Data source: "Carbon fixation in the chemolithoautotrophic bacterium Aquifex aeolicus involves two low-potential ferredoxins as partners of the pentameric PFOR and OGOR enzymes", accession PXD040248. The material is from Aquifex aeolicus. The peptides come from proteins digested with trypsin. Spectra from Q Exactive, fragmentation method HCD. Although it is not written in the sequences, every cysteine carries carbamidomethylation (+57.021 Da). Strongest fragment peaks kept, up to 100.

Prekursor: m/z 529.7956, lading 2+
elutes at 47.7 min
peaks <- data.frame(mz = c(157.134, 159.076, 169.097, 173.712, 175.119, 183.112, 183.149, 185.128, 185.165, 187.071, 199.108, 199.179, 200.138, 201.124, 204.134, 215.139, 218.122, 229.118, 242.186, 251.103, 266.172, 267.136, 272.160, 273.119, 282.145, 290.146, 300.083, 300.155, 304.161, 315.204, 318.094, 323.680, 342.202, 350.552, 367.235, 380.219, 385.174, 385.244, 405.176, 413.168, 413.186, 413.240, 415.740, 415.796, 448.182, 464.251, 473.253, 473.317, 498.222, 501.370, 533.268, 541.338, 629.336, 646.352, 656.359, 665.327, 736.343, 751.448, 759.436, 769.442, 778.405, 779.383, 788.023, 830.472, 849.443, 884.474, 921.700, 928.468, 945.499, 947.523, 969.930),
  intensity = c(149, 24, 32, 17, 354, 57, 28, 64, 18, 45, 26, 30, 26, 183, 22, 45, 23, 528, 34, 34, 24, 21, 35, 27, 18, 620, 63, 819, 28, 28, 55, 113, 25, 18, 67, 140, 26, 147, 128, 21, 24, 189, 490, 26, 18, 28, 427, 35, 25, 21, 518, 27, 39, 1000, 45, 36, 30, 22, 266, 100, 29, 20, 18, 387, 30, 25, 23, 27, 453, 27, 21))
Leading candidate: IDAIIKDDR
How sure: 99%
Mods: none
Formula: C45H79N13O16
Monoisotopic mass: 1057.5768 Da
Explained intensity: 86%
Source protein: Porin (aq_1862, O67714)
Position in protein: 42-50
Taxon: Aquifex aeolicus
Neutral mass: 1057.577 Da
Specificity: one end was not made by the enzyme
Stretches of unproven order: none
Assignments:
157.134	internal-AI-CO
159.076	internal-DA-CO
175.119	y1
185.128	internal-AI
187.071	internal-DA
201.124	a2
229.118	b2
242.186	internal-IK
267.136	y4 2+
272.160	a3
273.119	y2-NH3
282.145	b3-H2O
290.146	y2
300.155	b3
323.680	y5 2+
380.219	y6 2+
385.244	a4
405.176	y3
413.240	b4
415.740	y7 2+
464.251	y8-H2O 2+
473.253	y8 2+
533.268	y4
646.352	y5
759.436	y6
769.442	b7
830.472	y7
884.474	b8
928.468	y8-NH3
945.499	y8